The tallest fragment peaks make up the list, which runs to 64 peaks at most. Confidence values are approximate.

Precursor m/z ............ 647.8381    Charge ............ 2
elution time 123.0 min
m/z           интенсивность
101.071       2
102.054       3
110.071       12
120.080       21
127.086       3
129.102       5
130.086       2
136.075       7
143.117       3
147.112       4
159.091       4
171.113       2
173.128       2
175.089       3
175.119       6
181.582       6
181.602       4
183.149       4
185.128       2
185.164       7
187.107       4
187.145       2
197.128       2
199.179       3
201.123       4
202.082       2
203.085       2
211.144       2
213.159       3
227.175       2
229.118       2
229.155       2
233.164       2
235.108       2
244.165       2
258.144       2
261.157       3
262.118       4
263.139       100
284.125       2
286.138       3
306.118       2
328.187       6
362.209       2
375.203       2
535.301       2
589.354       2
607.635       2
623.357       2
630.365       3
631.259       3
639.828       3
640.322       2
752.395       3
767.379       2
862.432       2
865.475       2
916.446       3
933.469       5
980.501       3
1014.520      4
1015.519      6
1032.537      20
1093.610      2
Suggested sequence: VLDVSNSFAVPF
Confidence: favoured, 65%
Not ruled out: something unlisted - outside chance, 35%
Ions assigned: immonium F (120.080), internal-AV-CO (143.117), internal-AV (171.113), a2+ (185.164), internal-VS (187.107), internal-VP (197.128), internal-LD-CO (201.123), internal-SN (202.082), b2+ (213.159), internal-LD (229.118), internal-SF (235.108), y2+ (263.139), b3+ (328.187), y3+ (362.209), b8+ (862.432), b9-NH3+ (916.446), b9+ (933.469), b10-H2O+ (1014.520), b10-NH3+ (1015.519), b10+ (1032.537)

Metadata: The sample derives from Homo sapiens. Sample details: material: sural nerve tissue, fresh frozen; extract: RIPA buffer then 8 M urea, Bullet Blender; dose: 10000 µg tissue. Enzyme: trypsin. The measurements used Orbitrap Eclipse as the mass spectrometer and HCD for fragmentation.